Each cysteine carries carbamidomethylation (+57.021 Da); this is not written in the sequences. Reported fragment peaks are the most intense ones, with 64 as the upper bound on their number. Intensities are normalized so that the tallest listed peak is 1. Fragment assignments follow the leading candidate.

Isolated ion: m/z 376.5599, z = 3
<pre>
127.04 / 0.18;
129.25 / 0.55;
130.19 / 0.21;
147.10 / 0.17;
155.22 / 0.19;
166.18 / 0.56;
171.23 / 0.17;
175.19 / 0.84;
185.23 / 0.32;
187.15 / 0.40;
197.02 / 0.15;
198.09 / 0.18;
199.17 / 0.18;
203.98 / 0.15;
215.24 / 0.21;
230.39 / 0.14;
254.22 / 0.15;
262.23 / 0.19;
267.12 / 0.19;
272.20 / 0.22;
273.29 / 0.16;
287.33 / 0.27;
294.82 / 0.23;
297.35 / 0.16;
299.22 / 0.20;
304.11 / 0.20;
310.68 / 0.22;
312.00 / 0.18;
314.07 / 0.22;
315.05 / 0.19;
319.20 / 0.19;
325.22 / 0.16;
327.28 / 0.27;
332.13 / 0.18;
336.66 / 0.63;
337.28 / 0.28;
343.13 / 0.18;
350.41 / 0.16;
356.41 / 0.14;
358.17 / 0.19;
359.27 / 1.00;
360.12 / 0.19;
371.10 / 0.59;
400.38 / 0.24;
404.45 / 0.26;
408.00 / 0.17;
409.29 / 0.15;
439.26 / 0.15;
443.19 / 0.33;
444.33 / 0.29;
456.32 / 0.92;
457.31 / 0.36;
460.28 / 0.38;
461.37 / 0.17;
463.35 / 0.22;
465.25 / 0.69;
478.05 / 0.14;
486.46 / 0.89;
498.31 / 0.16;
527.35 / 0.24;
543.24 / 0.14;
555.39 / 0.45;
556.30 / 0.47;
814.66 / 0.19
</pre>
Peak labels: 175.19 y1+ +R, 166.18 y2++ +R, 460.28 y3+ +E, 287.33 y4++ +I, 336.66 y5++ +V, 486.46 y8++ +GIE, 327.28 b3+ +RGI, 456.32 b4+ +E, 555.39 b5+ +V, 129.25 a1+, 457.31 b4+ M+1
Hits:
1. RGIEVIERR 99%
Mods: none; Formula: C47H86N18O14; Backbone bonds with an ion: 7 of 8; Protein's organism: Methylorubrum extorquens; Neutral mass: 1126.658 Da; Residues the ladder does not order: G2-I3

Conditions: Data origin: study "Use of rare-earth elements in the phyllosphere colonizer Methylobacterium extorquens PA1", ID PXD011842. Taxon: Methylorubrum extorquens PA1. Sample details: strain: PA1; material: bacterial cells. Protease used: trypsin. Instrument: Orbitrap Fusion, HCD. Low-resolution MS/MS; allow 0.5 m/z on fragment masses.